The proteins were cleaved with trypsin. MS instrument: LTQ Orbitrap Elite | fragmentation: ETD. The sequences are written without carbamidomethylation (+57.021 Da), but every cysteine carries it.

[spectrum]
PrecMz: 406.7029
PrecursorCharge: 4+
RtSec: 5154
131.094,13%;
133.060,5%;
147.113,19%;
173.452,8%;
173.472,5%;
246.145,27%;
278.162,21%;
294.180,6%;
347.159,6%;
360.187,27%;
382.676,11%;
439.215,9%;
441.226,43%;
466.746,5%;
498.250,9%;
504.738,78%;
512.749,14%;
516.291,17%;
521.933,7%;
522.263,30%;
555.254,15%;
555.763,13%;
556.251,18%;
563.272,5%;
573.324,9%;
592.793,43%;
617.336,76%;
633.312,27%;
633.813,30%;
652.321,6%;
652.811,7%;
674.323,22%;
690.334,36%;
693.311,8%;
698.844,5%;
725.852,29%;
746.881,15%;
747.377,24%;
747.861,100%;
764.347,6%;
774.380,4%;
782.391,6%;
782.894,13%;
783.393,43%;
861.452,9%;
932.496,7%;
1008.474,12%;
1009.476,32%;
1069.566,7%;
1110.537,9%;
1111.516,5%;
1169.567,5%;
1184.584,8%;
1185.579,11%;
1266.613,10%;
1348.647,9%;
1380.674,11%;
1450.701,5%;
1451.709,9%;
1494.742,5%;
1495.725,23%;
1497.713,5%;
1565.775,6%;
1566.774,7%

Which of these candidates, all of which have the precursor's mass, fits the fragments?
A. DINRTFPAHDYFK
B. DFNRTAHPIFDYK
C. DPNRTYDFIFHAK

A

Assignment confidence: almost certain
Peak labels: 147.113 (y_1), 294.180 (y_2), 131.094 (z_1), 278.162 (z_2), 441.226 (z_3), 556.251 (z_4), 693.311 (z_5), 347.159 (z_5(2+)), 764.347 (z_6), 382.676 (z_6(2+)), 1008.474 (z_8), 504.738 (z_8(2+)), 555.254 (z_9(2+)), 633.312 (z_10(2+)), 690.334 (z_11(2+)), 746.881 (z_12(2+)), 498.250 (z_12(3+)), 133.060 (c_1), 246.145 (c_2), 360.187 (c_3), 516.291 (c_4), 617.336 (c_5), 861.452 (c_7), 932.496 (c_8), 466.746 (c_8(2+)), 1069.566 (c_9), 1184.584 (c_10), 592.793 (c_10(2+)), 674.323 (c_11(2+)), 747.861 (c_12(2+)), 1009.476 (z_8+H), 1380.674 (z_11+H), 633.813 (z_10(2+)+i), 747.377 (z_12(2+)+i), 1185.579 (c_10+i)